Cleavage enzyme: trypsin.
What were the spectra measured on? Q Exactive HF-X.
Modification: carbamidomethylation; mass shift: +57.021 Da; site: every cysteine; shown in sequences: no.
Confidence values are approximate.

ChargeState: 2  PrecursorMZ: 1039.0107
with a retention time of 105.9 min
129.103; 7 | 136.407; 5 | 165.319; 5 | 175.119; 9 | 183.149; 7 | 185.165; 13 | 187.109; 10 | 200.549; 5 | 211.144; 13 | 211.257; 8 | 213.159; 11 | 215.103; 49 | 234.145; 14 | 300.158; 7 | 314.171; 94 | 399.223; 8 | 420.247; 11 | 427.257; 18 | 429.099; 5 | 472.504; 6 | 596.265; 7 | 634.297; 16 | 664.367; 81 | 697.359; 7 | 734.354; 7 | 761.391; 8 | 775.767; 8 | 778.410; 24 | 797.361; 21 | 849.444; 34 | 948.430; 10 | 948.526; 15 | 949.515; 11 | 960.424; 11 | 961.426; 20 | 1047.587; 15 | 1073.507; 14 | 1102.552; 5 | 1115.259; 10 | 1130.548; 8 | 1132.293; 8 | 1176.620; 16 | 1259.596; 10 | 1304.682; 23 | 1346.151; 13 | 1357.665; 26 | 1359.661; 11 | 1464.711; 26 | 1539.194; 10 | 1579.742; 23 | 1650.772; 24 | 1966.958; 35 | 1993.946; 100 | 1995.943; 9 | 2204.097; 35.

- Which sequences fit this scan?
  DVVIADCGAEVVANPFSVSK, fairly high, 90%

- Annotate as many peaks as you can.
  314.17 [b3], 664.37 [y6], 215.10 [b2], 849.44 [y8], 1464.71 [y14], 778.41 [y7], 1650.77 [y16], 1304.68 [y13], 1579.74 [y15], 427.26 [b4], 1176.62 [y11], 1047.59 [y10], 948.53 [y9], 234.15 [y2], 185.17 [int. VI-CO], 420.25 [y4], 213.16 [int. VI], 187.11 [a2], 761.39 [y7-NH3], 399.22 [int. VIAD], 129.10 [y1-H2O], 300.16 [int. IAD]

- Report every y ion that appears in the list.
  y2, y4, y6, y7, y8, y9, y10, y11, y13, y14, y15 and y16.